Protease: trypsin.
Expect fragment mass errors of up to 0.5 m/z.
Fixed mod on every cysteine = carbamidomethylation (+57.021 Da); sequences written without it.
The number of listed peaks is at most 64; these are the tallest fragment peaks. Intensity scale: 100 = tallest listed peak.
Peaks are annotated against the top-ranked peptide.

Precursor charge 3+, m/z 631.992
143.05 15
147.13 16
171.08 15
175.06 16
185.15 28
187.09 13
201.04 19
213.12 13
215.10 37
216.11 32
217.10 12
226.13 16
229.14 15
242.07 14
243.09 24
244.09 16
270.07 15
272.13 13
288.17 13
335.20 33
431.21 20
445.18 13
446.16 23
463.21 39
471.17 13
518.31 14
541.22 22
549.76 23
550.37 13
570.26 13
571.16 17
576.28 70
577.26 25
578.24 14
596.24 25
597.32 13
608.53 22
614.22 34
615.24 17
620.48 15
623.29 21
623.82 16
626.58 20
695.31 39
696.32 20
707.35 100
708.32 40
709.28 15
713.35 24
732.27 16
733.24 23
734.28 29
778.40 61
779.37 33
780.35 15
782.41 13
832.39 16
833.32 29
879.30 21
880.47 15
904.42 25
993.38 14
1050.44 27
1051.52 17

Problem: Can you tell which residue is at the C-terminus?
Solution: K = lysine.

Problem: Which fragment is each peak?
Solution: 147.13 [y(1)] | 335.20 [y(3)] | 463.21 [y(4)] | 576.28 [y(5)] | 707.35 [y(6)] | 778.40 [y(7)] | 993.38 [y(9)] | 243.09 [b(2)] | 614.22 [b(5)] | 713.35 [b(6)] | 445.18 [y(4)-H2O] | 446.16 [y(4)-NH3] | 596.24 [b(5)-H2O] | 695.31 [b(6)-H2O] | 782.41 [b(7)-H2O] | 549.76 [b(10)-H2O++] | 215.10 [a(2)] | 577.26 [y(5) 13C] | 597.32 [b(5)-H2O 13C] | 615.24 [b(5) 13C] | 708.32 [y(6) 13C] | 779.37 [y(7) 13C]

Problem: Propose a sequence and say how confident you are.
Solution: ELNKEVSTNTAMIQTSK
Est. probability: 99%
Alternatives: none found

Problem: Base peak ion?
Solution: You are looking at y(6) at m/z 707.35, which corresponds to the last 6 residues (MIQTSK), charge 1+.

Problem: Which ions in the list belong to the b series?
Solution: b2, b5 and b6.